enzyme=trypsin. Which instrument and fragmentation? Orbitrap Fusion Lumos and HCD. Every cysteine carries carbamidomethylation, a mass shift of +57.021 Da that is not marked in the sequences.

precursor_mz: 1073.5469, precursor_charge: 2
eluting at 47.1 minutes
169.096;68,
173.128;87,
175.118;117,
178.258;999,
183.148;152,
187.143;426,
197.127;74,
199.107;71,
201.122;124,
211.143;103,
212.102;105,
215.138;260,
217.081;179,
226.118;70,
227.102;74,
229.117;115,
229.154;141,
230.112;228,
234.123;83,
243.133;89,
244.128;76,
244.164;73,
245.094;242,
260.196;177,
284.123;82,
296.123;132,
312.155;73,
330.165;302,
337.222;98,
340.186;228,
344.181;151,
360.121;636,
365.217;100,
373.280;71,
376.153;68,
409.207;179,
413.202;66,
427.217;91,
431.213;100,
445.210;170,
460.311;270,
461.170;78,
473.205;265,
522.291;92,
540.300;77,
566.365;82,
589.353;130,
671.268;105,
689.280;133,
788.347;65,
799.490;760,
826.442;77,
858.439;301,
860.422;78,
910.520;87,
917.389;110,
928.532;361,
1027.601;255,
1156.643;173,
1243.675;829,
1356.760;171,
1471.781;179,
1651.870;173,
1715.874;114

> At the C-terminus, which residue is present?
Lysine, i.e. K.

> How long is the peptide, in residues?
A total of 19 residues.

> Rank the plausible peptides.
- TLDTPM[Oxidation]DISEVEPLESILK (very high, 99%)

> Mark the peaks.
internal IS-CO: 173.13
internal PL-CO: 183.15
a2: 187.14
b2-H2O: 197.13
internal TP: 199.11
internal IS: 201.12
internal PL: 211.14
b2: 215.14
internal DT: 217.08
internal EP: 227.10
internal LD: 229.12
internal LE: 243.13
internal PM[Oxidation]: 245.09
y2: 260.20
b3-H2O: 312.16
b3: 330.17
internal EPL: 340.19
internal PM[Oxidation]D: 360.12
y3: 373.28
internal M[Oxidation]DI: 376.15
b4-H2O: 413.20
internal LDTP: 427.22
b4: 431.21
y4: 460.31
internal DTPM[Oxidation]: 461.17
internal PM[Oxidation]DI: 473.21
internal PLESI: 540.30
y5: 589.35
internal PM[Oxidation]DISE: 689.28
y7: 799.49
y15-CH4SO²⁺: 826.44
y15²⁺: 858.44
y8-H2O: 910.52
y8: 928.53
y9: 1027.60
y10: 1156.64
y11: 1243.68
y12: 1356.76
y13: 1471.78
y15-CH4SO: 1651.87
y15: 1715.87